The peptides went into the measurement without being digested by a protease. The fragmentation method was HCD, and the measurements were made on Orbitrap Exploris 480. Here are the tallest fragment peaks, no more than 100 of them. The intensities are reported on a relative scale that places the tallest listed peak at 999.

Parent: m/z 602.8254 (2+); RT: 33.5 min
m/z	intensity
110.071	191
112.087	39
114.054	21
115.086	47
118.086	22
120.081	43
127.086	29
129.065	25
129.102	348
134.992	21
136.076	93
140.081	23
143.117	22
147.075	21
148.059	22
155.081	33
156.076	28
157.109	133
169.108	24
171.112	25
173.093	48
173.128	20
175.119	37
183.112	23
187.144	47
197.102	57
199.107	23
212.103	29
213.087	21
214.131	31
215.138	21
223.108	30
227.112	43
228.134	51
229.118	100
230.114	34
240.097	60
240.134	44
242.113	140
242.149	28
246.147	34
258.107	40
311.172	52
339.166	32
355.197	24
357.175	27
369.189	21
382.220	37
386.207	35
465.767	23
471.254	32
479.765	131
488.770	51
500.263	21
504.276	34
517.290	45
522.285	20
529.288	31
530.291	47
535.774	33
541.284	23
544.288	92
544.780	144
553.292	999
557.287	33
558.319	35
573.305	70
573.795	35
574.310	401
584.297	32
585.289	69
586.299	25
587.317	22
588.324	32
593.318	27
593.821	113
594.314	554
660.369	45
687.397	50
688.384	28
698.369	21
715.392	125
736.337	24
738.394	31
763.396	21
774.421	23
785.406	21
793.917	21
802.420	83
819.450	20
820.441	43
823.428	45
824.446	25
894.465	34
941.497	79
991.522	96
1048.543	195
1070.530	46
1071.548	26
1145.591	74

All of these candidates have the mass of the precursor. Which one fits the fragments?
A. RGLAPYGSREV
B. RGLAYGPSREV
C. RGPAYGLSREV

Result: C, RGPAYGLSREV. Matches (b and y ions) = 8 for A, 9 for B and 12 for C.

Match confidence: very strong
Annotation: 594.314 [prec-NH3^2], 1048.543 [y10], 479.765 [b9^2], 715.392 [b7], 593.821 [prec-H2O^2], 229.118 [y2-H2O], 991.522 [y9], 136.076 [imm Y], 544.288 [b10^2], 802.420 [b8], 941.497 [b9-NH3], 197.102 [b2-NH3], 687.397 [a7], 1070.530 [b10-NH3], 823.428 [y7], 660.369 [y6], 112.087 [imm R-NH3], 382.220 [b4], 386.207 [y3-NH3], 894.465 [y8], 535.774 [b10-NH3^2], 584.297 [b6-H2O], 471.254 [b9-NH3^2], 214.131 [b2], 118.086 [y1], 698.369 [b7-NH3], 785.406 [b8-NH3]